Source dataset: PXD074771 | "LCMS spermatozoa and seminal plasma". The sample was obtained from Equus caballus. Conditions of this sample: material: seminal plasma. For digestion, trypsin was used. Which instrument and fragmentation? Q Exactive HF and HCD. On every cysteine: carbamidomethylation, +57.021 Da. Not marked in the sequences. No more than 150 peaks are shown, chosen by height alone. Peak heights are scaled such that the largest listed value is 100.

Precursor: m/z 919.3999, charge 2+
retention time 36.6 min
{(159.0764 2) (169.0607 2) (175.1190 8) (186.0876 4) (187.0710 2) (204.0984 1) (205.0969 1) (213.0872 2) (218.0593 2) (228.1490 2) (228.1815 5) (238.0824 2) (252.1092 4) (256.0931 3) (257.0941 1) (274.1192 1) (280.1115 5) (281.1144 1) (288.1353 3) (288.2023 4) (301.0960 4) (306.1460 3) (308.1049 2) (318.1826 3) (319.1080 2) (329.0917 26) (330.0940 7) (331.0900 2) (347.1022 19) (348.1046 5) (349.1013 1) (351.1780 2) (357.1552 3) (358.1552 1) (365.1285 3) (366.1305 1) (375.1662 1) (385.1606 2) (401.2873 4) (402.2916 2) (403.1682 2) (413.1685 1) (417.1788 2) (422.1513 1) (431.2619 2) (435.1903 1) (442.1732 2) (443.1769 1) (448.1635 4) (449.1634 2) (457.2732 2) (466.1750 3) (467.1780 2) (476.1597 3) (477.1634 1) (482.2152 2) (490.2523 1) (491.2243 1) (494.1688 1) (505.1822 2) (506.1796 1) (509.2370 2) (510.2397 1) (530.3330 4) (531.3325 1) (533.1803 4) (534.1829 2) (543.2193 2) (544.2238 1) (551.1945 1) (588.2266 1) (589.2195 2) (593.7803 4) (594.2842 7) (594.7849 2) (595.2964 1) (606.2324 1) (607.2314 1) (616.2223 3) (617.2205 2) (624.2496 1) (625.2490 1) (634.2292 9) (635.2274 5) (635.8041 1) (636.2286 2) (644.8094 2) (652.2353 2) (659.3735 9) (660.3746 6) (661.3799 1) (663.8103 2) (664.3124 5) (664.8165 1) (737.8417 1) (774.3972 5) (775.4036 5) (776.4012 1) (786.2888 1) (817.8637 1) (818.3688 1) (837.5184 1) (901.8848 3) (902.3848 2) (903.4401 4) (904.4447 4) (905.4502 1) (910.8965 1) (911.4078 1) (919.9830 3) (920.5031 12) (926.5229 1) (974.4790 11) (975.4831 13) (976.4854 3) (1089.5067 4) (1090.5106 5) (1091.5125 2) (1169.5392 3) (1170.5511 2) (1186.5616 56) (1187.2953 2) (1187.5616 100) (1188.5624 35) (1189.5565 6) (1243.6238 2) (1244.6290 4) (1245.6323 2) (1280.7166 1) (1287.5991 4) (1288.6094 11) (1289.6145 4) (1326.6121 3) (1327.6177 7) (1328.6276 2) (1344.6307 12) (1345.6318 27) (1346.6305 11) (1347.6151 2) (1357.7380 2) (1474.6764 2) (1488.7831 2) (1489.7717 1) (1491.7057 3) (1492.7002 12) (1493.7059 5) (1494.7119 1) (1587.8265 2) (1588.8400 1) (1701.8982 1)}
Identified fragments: 175.1190 y(1)+ | 288.2023 y(2)+ | 401.2873 y(3)+ | 530.3330 y(4)+ | 659.3735 y(5)+ | 774.3972 y(6)+ | 903.4401 y(7)+ | 974.4790 y(8)+ | 1089.5067 y(9)+ | 1186.5616 y(10)+ | 593.7803 y(10)++ | 1287.5991 y(11)+ | 1344.6307 y(12)+ | 1491.7057 y(13)+ | 187.0710 b(2)+ | 347.1022 b(3)+ | 494.1688 b(4)+ | 551.1945 b(5)+ | 652.2353 b(6)+ | 1169.5392 y(10)-NH3+ | 635.8041 y(11)-NH3++ | 1326.6121 y(12)-H2O+ | 1327.6177 y(12)-NH3+ | 663.8103 y(12)-H2O++ | 664.3124 y(12)-NH3++ | 1474.6764 y(13)-NH3+ | 737.8417 y(13)-NH3++ | 817.8637 y(14)-NH3++ | 169.0607 b(2)-H2O+ | 329.0917 b(3)-H2O+ | 476.1597 b(4)-H2O+ | 533.1803 b(5)-H2O+ | 634.2292 b(6)-H2O+ | 159.0764 a(2)+ | 319.1080 a(3)+ | 466.1750 a(4)+ | 910.8965 p-NH3++ | 205.0969 int. FG | 213.0872 int. PD | 218.0593 int. GC | 280.1115 int. CF-CO | 288.1353 int. FGT-H2O | 306.1460 int. FGT | 308.1049 int. CF | 365.1285 int. GCF | 413.1685 int. PDAE | 422.1513 int. GCFG | 281.1144 int. CF-CO isotope | 330.0940 b(3)-H2O+ isotope | 348.1046 b(3)+ isotope | 366.1305 int. GCF isotope | 402.2916 y(3)+ isotope | 467.1780 a(4)+ isotope | 477.1634 b(4)-H2O+ isotope | 531.3325 y(4)+ isotope | 534.1829 b(5)-H2O+ isotope | 635.2274 b(6)-H2O+ isotope | 636.2286 b(6)-H2O+ 2nd isotope | 660.3746 y(5)+ isotope | 661.3799 y(5)+ 2nd isotope | 664.8165 y(12)-NH3++ isotope | 775.4036 y(6)+ isotope | 776.4012 y(6)+ 2nd isotope | 818.3688 y(14)-NH3++ isotope | 904.4447 y(7)+ isotope | 905.4502 y(7)+ 2nd isotope | 1090.5106 y(9)+ isotope | 1091.5125 y(9)+ 2nd isotope | 1170.5511 y(10)-NH3+ isotope | 1328.6276 y(12)-NH3+ isotope
Proposed peptide: EGCFGTPDAEDEELLR [0.99]
Mods: only the fixed ones; Formula: C76H116N20O31S; Precursor mass error: +0.9 ppm; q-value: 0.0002; From protein: Chromosome 13 C16orf89 homolog (C13H16orf89, F6XS73); Order taken from the database: E1-G2